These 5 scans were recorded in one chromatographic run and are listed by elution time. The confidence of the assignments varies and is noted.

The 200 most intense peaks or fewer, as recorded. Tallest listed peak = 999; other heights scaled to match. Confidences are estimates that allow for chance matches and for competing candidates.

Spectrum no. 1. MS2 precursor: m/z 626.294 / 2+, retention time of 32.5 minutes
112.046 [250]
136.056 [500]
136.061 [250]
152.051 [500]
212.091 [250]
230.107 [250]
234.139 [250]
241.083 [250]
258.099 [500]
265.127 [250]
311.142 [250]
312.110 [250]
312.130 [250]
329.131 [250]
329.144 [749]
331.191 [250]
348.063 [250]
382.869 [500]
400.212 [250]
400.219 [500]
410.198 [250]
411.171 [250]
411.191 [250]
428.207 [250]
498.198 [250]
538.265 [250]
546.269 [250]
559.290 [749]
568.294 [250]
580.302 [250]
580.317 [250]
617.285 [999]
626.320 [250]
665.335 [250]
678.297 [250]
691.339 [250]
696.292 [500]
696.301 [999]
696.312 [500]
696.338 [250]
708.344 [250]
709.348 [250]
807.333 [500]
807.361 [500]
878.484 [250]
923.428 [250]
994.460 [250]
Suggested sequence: QEAVQPTS(+79.97)PSK, 85% / QEAVQPTSPS(+79.97)K, 15%
The site of the modification is ambiguous.
Fragment annotation, assuming the first:
234.139 → y(2)
241.083 → b(2)-NH3
329.144 → b(3)
331.191 → y(3)
400.219 → y(4)-H3PO4
410.198 → b(4)-H2O
411.191 → b(4)-NH3
428.207 → b(4)
498.198 → y(4)
538.265 → b(5)-H2O
617.285 → p-H2O(2+)
678.297 → y(6)-H2O
696.292 → y(6)
807.333 → y(7)-NH3
923.428 → y(8)
994.460 → y(9)

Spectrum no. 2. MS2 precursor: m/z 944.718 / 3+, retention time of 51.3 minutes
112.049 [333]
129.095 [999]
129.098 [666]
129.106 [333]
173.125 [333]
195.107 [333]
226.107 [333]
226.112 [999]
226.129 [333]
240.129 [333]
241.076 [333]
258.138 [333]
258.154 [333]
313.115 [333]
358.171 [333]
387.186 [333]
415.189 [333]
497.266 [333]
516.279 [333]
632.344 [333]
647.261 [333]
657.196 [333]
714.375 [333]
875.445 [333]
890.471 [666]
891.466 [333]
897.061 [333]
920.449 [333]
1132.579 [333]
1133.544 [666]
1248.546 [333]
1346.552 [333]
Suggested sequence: unassigned

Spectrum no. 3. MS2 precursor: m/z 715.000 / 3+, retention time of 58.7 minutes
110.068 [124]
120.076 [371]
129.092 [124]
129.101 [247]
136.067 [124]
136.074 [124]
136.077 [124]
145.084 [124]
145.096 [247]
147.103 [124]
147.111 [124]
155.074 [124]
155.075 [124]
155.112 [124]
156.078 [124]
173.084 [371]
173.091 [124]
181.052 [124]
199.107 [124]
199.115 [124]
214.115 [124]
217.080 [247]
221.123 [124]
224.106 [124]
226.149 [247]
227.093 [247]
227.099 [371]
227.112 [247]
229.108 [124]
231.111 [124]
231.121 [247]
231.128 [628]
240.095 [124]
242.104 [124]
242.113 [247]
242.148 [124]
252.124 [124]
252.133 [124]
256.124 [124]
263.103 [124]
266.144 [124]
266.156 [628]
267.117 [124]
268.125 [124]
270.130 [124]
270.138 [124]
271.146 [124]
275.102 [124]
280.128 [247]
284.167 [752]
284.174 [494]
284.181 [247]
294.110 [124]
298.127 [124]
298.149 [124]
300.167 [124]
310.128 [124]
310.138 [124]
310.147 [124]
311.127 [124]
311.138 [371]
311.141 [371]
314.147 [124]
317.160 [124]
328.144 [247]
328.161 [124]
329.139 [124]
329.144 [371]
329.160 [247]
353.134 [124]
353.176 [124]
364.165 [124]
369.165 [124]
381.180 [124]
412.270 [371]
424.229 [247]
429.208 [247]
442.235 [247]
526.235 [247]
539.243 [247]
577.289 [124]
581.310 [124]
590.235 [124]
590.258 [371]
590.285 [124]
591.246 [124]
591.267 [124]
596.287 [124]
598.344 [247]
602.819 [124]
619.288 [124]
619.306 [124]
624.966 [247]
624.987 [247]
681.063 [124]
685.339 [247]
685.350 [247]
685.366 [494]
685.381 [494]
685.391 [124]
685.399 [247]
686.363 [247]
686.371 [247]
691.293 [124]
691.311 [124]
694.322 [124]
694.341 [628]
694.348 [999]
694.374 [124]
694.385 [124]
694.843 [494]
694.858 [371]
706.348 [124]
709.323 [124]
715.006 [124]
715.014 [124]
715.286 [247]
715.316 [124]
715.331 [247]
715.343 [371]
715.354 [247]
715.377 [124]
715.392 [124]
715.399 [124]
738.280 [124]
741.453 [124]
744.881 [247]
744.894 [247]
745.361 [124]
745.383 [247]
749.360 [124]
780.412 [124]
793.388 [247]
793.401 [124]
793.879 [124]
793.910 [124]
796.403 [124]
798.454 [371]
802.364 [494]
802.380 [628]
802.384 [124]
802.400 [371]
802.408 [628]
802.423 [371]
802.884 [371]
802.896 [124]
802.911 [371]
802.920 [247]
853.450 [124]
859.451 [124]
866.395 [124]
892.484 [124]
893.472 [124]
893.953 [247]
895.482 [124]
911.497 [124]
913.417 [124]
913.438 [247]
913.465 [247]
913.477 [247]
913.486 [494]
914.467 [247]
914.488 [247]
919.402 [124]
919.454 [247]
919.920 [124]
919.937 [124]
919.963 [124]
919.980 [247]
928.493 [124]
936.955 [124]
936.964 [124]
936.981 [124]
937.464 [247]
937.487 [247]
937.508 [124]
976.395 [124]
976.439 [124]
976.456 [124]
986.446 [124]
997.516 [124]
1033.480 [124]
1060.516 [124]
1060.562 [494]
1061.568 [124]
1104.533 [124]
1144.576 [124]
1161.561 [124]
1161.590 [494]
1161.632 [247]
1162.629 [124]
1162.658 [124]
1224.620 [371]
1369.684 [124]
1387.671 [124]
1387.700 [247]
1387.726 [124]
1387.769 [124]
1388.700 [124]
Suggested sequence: ATS(+79.97)SIDTPETFDLSADKHK, 50% / ATSS(+79.97)IDTPETFDLSADKHK, 35% / AT(+79.97)SSIDTPETFDLSADKHK, 10%
The site of the modification is ambiguous.
Fragment annotation, assuming the first:
110.068 → imm(H)
145.096 → a(2)
147.111 → y(1)
173.091 → b(2)
242.113 → b(3)-H3PO4
284.174 → y(2)
329.144 → b(4)-H3PO4
412.270 → y(3)
442.235 → b(5)-H3PO4
581.310 → y(10)(2+)
598.344 → y(5)
685.339 → y(12)-H2O(2+)
685.366 → y(6)
691.311 → y(18)(3+)
694.348 → y(12)(2+)
694.843 → y(12)(2+) iso1
709.323 → p-NH3(3+)
738.280 → b(7)-H2O
744.881 → y(13)(2+)
745.383 → y(13)(2+) iso1
793.388 → y(14)-H2O(2+)
793.879 → y(14)-NH3(2+)
798.454 → y(7)
802.380 → y(14)(2+)
895.482 → y(8)-H2O
913.477 → y(8)
936.955 → y(17)-H3PO4(2+)
937.464 → y(17)-H3PO4(2+) iso1
1060.562 → y(9)
1061.568 → y(9) iso1
1144.576 → y(10)-NH3
1161.590 → y(10)
1369.684 → y(12)-H2O
1387.700 → y(12)
1388.700 → y(12) iso1

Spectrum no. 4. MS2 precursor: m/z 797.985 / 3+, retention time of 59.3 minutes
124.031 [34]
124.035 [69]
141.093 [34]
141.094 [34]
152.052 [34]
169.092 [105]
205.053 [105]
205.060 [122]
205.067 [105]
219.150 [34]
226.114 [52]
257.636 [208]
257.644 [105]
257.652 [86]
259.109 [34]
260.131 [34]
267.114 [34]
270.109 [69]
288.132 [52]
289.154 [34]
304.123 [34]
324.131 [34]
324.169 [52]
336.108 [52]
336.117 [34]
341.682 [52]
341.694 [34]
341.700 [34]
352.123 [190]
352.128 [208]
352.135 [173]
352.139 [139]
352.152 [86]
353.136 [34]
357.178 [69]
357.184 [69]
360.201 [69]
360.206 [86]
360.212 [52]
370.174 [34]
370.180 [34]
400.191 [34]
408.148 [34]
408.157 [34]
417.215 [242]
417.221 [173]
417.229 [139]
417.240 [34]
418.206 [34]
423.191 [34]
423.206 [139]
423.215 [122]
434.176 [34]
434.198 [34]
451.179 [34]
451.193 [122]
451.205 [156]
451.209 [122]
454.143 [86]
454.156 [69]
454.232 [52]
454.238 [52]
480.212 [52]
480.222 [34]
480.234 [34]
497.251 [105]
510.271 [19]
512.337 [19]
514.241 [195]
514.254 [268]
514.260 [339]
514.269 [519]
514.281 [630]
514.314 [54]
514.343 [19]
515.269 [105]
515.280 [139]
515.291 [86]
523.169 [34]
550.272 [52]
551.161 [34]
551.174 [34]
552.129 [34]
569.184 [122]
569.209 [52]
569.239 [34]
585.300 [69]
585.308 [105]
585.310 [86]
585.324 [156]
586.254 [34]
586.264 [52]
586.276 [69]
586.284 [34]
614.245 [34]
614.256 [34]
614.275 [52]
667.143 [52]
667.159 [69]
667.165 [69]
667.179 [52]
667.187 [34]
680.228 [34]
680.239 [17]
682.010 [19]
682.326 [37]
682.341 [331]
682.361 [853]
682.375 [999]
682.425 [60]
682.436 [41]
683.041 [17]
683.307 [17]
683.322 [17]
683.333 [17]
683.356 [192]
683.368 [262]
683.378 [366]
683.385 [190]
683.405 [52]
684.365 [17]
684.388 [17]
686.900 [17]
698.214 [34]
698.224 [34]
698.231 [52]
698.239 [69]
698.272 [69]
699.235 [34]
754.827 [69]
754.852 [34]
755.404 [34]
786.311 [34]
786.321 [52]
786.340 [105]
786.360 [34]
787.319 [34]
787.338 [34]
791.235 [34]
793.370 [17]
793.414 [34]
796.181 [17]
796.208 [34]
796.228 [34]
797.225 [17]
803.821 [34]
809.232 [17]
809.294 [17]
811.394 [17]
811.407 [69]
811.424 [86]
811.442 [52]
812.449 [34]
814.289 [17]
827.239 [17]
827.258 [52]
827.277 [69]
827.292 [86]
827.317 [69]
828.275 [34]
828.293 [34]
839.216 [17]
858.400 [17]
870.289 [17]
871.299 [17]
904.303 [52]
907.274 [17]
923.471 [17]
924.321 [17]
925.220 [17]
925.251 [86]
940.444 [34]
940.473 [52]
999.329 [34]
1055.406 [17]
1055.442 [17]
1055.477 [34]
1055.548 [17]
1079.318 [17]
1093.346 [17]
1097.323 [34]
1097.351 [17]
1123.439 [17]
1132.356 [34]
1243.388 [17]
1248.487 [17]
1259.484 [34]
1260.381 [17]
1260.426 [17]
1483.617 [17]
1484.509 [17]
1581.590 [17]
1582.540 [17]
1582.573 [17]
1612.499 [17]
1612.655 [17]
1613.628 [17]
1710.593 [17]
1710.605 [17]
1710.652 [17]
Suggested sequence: GM(+15.99)FVYGDPGDS(+79.97)DDEEPAPGAGGR, 95%
Fragment annotation:
205.067 → b(2)
257.636 → y(6)(2+)
270.109 → int GDP
288.132 → b(3)-CH4SO
324.131 → a(3)
336.117 → int YGD
341.682 → y(8)(2+)
352.135 → b(3)
353.136 → b(3) iso1
360.201 → y(4)
400.191 → y(5)-NH3
417.221 → y(5)
423.206 → a(4)
451.205 → b(4)
497.251 → y(6)-NH3
514.269 → y(6)
585.310 → y(7)
614.275 → b(5)
667.159 → int PGDS(+79.97)DD
682.361 → y(8)
754.827 → y(16)-H3PO4(2+)
786.321 → b(7)
787.319 → b(7) iso1
803.821 → y(16)(2+)
811.407 → y(9)
940.444 → y(10)
1055.406 → b(10)
1055.477 → y(11)

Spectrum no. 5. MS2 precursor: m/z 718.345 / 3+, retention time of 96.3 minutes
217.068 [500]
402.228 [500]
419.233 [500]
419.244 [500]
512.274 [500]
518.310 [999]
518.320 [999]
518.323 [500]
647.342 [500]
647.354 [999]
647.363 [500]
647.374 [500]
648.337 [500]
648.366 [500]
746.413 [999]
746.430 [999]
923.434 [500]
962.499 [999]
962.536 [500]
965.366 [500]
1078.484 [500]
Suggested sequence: DDM(+15.99)GWQDTLLSEVEVPFR, 90%
Fragment annotation:
419.244 → y(3)
518.310 → y(4)
647.354 → y(5)
746.430 → y(6)
962.499 → y(8)

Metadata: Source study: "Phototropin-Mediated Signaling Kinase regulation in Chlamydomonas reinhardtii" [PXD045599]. Organism of origin: Chlamydomonas reinhardtii. Cell lysis, methanol-chloroform precipitation, trypsin digestion, C18 cleanup, Fe-IMAC phosphopeptide enrichment, nanoUPLC C18 separation, TripleTOF 5600, label-free. The digestion used trypsin. Spectra from TripleTOF 5600.